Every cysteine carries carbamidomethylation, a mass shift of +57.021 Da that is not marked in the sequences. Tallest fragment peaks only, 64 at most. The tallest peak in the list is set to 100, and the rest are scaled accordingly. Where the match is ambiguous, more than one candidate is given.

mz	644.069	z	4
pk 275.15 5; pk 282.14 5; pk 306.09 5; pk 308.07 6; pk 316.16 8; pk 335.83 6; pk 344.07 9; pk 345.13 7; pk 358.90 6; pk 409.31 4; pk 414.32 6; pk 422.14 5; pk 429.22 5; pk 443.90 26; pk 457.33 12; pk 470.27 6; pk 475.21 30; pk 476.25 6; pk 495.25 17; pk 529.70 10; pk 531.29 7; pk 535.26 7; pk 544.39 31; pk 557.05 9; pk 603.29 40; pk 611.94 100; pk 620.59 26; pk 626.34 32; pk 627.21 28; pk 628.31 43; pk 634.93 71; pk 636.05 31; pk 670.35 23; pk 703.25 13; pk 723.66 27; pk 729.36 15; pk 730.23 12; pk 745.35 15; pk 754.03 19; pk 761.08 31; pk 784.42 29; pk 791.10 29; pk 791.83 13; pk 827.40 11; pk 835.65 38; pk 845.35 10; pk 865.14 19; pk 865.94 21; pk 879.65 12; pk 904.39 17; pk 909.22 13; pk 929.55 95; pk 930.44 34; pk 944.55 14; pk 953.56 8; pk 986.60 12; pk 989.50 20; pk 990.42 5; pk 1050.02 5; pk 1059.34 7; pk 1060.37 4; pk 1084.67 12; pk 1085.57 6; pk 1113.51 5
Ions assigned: y3 +AGK = 275.15 | y5 +SL = 475.21 | y6 +Q = 603.29 | y7^2 +L = 358.90 | y8 +E = 845.35 | y13^2 = 754.03 | y14^2 +Y = 835.65 | y16^2 +SM = 944.55 | b5 = 557.05 | b8 +ESM = 904.39 | b14^2 = 865.14 | b15^2 +E = 929.55 | b17^2 +LQ = 1050.02 | y5-H2O = 457.33 | y8-H2O = 827.40 | b18-H2O^2 = 1084.67 | y5 isotope = 476.25
Match: [+42.0106]-SRAEAESMYQIKYEELQSLAGK
Posterior probability: 0.60
Runners-up: n/a
Precursor neutral mass: 2572.247 Da

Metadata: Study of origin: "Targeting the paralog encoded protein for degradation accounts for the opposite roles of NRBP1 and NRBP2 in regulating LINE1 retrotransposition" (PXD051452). The sample material stems from Homo sapiens. The study asks how the paralogous pseudokinases NRBP1 and NRBP2 regulate LINE1 retrotransposition. Endogenous NRBP1/2 was immunoprecipitated from MCF-7 cells with an antibody recognising both proteins and compared with a normal rabbit IgG control, in three replicates, to define the interactome. The protease used was trypsin. Fragment m/z values are accurate only to about 0.5.